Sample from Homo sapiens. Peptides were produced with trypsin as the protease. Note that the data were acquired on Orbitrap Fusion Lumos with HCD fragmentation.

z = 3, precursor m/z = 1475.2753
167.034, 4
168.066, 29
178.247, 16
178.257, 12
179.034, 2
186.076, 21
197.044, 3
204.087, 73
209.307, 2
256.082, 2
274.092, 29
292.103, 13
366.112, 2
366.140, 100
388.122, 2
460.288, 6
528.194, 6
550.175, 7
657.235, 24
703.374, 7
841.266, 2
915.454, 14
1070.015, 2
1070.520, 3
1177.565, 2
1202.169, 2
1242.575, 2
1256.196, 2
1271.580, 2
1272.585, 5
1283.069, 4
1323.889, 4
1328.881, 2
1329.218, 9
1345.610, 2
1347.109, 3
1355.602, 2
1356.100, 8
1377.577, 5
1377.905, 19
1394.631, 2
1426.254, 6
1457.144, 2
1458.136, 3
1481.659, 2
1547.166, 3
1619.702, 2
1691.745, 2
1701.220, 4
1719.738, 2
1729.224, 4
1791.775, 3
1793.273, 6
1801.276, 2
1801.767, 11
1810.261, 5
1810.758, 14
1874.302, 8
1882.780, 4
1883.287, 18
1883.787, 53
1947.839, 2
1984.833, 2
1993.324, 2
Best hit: unidentified
Neutral mass: 4422.804 Da